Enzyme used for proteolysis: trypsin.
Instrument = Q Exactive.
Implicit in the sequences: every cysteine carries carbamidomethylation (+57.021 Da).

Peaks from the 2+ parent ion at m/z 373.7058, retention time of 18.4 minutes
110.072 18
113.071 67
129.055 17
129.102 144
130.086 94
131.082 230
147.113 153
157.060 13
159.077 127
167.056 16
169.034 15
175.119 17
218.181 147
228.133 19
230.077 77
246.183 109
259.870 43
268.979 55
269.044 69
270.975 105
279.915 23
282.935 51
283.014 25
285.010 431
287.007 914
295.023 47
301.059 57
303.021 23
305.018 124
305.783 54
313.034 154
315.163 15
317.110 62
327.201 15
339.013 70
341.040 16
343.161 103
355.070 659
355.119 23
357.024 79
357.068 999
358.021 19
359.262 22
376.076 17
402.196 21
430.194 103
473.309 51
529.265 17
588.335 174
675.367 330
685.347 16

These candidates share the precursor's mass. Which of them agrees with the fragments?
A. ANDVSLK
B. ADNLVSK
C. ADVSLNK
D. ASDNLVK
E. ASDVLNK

The peptide is ASDNLVK (D).

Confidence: 99%
Ion assignments: y1 (147.113); y2 (246.183); y3 (359.262); y4 (473.309); y5 (588.335); y6 (675.367); b2 (159.077); y1-H2O (129.102); y1-NH3 (130.086); a2 (131.082); int(SDN) (317.110); int(NLV) (327.201); int(DNL) (343.161); int(SDNL) (430.194)